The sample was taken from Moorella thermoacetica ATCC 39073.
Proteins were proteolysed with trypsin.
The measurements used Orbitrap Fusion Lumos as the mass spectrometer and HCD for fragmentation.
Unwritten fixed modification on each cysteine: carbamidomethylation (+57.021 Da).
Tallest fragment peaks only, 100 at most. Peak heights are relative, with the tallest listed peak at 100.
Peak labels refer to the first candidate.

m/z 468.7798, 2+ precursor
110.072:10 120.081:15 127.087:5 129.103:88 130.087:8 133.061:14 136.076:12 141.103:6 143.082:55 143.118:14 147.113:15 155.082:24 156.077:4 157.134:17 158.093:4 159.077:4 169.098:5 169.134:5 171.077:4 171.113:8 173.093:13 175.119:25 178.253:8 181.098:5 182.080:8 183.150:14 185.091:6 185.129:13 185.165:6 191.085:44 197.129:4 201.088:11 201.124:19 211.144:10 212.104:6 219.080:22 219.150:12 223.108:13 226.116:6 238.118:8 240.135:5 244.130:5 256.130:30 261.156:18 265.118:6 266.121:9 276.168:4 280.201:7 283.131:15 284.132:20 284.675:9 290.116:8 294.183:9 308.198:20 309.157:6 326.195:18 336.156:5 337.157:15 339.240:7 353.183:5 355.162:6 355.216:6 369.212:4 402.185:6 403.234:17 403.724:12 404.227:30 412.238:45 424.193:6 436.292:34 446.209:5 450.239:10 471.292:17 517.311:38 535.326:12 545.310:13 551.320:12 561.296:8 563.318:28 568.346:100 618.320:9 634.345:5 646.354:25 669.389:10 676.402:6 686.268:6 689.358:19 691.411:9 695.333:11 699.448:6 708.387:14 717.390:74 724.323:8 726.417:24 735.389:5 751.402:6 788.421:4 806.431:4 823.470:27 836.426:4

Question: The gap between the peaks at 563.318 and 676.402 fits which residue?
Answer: Spacing 113.084 -> leucine or isoleucine (L/I), residue mass 113.084.

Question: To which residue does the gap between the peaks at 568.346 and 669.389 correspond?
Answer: For a gap of 101.043, the match is threonine (T), with residue mass 101.048.

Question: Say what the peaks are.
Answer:
mz,ion
133.061,y1
261.156,y2
471.292,y4
568.346,y5
284.675,y5++
669.389,y6
726.417,y7
823.470,y8
412.238,y8++
211.144,b2
369.212,b4
563.318,b6
676.402,b7
244.130,y2-NH3
551.320,y5-NH3
276.168,y5-NH3++
326.195,y6-H2O++
806.431,y8-NH3
403.234,y8-H2O++
403.724,y8-NH3++
545.310,b6-H2O
183.150,a2
535.326,a6
238.118,internal PGT-H2O
256.130,internal PGT
308.198,internal PPI
339.240,internal PIK
353.183,internal PGTP
436.292,internal PPIK

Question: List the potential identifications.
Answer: {"IPGTPPIKN": "99%"}

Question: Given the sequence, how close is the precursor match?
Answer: The deviation from the calculated m/z of 468.7793 is +1.1 ppm.

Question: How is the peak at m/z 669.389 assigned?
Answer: m/z 669.389 is assigned as y6, that is, the last 6 residues (TPPIKN), charge 1+.

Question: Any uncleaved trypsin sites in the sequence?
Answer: 1 left uncut: after K8.

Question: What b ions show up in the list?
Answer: b2, b4, b6 and b7.